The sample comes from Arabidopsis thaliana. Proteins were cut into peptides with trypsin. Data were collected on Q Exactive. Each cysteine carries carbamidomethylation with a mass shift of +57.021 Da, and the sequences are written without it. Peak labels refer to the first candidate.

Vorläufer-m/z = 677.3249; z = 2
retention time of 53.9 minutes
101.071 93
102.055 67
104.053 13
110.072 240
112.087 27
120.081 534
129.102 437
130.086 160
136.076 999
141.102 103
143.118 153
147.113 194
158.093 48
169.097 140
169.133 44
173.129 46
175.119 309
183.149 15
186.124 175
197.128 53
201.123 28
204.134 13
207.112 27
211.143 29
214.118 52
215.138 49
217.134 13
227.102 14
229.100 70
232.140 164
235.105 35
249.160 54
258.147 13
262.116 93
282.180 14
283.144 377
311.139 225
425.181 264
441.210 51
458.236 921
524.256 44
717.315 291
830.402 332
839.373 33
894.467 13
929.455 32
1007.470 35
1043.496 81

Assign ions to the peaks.
175.119: y1 +R; 232.140: y2 +G; 458.236: y4 +PE; 717.315: y7 +GSD; 830.402: y8 +I; 929.455: y9 +V; 1043.496: y10 +N; 311.139: b2 +YF; 425.181: b3 +N; 524.256: b4 +V; 158.093: y1-NH3; 441.210: y4-NH3; 283.144: a2; 186.124: int. NV-CO; 214.118: int. NV; 227.102: int. PE; 258.147: int. IGS; 262.116: int. FN; 102.055: imm. E; 112.087: imm. R-NH3; 120.081: imm. F; 136.076: imm. Y

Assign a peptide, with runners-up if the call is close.
YFNVIGSDPEGR
Estimated probability: 99%